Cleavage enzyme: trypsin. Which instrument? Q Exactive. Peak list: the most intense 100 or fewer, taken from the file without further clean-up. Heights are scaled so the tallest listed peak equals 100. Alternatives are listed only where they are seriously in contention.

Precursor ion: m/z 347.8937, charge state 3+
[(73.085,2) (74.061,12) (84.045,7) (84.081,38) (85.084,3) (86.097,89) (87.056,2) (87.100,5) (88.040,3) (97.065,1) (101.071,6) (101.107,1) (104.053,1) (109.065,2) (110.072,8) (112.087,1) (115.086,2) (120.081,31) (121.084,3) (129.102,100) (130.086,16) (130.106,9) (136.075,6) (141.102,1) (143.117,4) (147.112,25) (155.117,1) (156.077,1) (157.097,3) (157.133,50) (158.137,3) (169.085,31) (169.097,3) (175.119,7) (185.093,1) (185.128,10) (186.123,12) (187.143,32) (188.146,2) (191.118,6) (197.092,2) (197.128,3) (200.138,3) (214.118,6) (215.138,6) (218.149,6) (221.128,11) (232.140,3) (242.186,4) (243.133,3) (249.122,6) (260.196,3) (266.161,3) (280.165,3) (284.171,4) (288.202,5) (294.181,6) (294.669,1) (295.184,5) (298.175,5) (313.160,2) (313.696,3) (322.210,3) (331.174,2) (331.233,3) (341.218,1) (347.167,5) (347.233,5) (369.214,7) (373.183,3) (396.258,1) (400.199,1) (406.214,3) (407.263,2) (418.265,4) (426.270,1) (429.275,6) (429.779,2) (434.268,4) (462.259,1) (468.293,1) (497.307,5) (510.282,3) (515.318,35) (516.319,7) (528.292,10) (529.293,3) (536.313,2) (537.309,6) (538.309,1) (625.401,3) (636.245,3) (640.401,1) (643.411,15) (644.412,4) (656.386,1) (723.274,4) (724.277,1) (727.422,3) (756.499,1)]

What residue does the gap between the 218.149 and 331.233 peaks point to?
Measured gap 113.084 versus residue mass 113.084: a match to leucine or isoleucine (L/I).

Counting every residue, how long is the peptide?
10 amino acid residues.

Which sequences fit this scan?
{"ALTLKPSLAK": 0.99}

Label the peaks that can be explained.
y1++ = 74.061, immonium K-NH3 = 84.081, immonium K-NH3 M+1 = 85.084, immonium L/I = 86.097, immonium L/I M+1 = 87.100, immonium K = 101.107, y1-H2O = 129.102, y1-NH3 = 130.086, y1-H2O M+1 = 130.106, y1 = 147.112, a2 = 157.133, a2 M+1 = 158.137, b2 = 185.128, y2-H2O = 200.138, y2 = 218.149, int. PSL-H2O = 280.165, int. PSL = 298.175, y6-NH3++ = 313.696, y6++ = 322.210, y3 = 331.233, int. PSLA = 369.214, y4 = 418.265, int. LKPS = 426.270, y8++ = 429.275, y8++ M+1 = 429.779, y5-H2O = 497.307, y5 = 515.318, y5 M+1 = 516.319, y6-H2O = 625.401, y6 = 643.411, y6 M+1 = 644.412, y7 = 756.499

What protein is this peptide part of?
Pro-apoptotic serine protease NMA111 (NMA111, P53920), residues 170 to 179.

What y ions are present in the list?
y1, y2, y3, y4, y5, y6, y7 and y8.

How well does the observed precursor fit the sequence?
With a calculated m/z of 347.8937, the error comes to -0.1 ppm.